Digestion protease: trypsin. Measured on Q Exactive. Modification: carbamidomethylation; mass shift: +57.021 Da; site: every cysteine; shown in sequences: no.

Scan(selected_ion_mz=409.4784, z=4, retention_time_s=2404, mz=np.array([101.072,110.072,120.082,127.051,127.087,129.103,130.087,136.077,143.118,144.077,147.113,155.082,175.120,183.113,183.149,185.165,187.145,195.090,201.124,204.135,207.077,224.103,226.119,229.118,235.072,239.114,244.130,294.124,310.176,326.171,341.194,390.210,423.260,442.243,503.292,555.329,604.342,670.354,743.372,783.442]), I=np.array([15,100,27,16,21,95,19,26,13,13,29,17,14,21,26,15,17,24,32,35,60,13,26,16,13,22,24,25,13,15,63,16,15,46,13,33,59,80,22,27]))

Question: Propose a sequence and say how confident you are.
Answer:
1. NGPIDKQVLDLTHGK (prob. 99%)

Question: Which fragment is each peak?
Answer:
m/z 147.11: y1
m/z 204.14: y2
m/z 341.19: y3
m/z 442.24: y4
m/z 555.33: y5
m/z 670.35: y6
m/z 783.44: y7
m/z 129.10: y1-H2O
m/z 130.09: y1-NH3
m/z 144.08: a2
m/z 326.17: internal PID
m/z 101.07: immonium Q
m/z 110.07: immonium H